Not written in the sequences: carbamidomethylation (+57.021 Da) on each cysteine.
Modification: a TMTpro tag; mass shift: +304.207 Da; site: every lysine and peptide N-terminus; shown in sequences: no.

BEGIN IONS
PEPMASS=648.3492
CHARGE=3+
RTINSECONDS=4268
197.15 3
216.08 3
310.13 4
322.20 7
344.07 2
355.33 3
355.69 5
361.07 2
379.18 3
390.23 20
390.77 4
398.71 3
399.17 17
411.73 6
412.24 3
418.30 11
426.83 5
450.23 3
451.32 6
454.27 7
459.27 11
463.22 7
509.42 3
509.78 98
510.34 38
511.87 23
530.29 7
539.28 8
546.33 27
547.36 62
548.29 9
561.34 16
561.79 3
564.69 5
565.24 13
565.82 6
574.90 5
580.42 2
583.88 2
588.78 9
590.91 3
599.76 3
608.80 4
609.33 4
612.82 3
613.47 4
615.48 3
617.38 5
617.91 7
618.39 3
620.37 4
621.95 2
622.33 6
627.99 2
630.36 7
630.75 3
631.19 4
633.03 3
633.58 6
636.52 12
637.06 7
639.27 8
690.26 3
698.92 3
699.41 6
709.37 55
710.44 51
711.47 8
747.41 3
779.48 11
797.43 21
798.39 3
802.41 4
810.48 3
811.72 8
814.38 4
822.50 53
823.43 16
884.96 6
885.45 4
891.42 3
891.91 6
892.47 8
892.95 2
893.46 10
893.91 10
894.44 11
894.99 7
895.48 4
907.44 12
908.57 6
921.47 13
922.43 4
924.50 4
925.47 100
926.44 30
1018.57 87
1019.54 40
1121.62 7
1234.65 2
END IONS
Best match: IEYSQPVLYSHFR, confident, 99%
Formula: C85[13C]7H136N20[15N]2O24
Protein match: Transcriptional regulator, TetR family (KY5_3436c, A0A291QAH8)
Location: 43-55
Protein's organism: Streptomyces formicae
Measured neutral mass: 1942.026 Da
Peak labels: 925.47 is b5, 509.78 is y8++, 1018.57 is y8, 547.36 is b2, 709.37 is y5, 822.50 is y6, 1019.54 is y8 M+1, 926.44 is b5 M+1, 546.33 is y4, 511.87 is b6++, 797.43 is b4, 390.23 is a1, 561.34 is b7++, 823.43 is y6 M+1, 921.47 is y7, 907.44 is b5-H2O, 779.48 is b4-H2O, 418.30 is b1, 459.27 is y3, 548.29 is b2 M+1, 1121.62 is b7, 322.20 is y2, 411.73 is y6++, 884.96 is b12++, 617.38 is y10++, 922.43 is y7 M+1, 798.39 is b4 M+1, 698.92 is y11++, 1234.65 is b8

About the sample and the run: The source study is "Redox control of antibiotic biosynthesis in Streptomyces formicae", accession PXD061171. The sample was taken from Streptomyces formicae. The proteins underwent trypsin digestion. Mass spectrometer Orbitrap Eclipse, fragmentation CID. The fragment scans are low resolution (about ±0.5 m/z).